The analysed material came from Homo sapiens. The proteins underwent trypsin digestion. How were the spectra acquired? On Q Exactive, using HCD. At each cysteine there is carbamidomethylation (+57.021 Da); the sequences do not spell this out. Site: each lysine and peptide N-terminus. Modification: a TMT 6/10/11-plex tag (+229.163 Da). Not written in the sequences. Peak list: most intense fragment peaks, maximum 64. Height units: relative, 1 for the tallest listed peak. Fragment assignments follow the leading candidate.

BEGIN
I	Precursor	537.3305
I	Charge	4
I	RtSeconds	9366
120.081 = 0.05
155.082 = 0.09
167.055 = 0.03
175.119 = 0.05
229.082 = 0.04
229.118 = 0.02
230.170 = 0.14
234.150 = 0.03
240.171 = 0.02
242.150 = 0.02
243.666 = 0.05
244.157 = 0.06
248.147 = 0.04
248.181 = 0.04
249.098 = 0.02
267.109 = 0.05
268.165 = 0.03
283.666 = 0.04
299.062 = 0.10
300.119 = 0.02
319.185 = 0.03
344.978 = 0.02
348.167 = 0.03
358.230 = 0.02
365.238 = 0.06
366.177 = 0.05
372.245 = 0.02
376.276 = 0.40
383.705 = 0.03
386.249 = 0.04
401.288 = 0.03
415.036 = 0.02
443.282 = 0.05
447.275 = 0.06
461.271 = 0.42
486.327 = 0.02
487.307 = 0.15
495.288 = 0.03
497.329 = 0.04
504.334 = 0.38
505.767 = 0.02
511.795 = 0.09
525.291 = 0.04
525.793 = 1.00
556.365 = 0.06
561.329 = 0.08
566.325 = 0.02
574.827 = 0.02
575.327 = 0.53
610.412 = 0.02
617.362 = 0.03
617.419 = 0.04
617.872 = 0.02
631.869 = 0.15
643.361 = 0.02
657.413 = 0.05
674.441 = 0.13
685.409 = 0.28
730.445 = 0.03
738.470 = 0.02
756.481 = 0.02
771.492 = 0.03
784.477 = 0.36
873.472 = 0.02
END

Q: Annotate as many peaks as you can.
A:
376.276: y1
504.334: y2
617.419: y3
674.441: y4
771.492: y5
386.249: y5^2
372.245: b2
443.282: b3
556.365: b4
685.409: b5
784.477: b6
461.271: b7^2
525.793: b8^2
575.327: b9^2
631.869: b10^2
486.327: y2-H2O
487.307: y2-NH3
244.157: y2-NH3^2
657.413: y4-NH3
566.325: b9-H2O^2
756.481: a6
155.082: internal-PG
229.118: internal-EV
242.150: internal-LQ
249.098: internal-HE-H2O
267.109: internal-HE
268.165: internal-LPG
348.167: internal-EVH-H2O
366.177: internal-EVH
230.170: intact tag

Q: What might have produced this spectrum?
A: AAAIEVHEVLLPGLQK
Match probability: 99%
Next best: none found

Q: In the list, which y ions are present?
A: y1, y2, y3, y4 and y5.

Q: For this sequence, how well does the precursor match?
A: The computed m/z is 537.3305; the error is therefore +0.1 ppm.

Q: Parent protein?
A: Fumarate hydratase, mitochondrial (FH, P07954), residues 198 to 213.

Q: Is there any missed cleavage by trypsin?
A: No site was missed.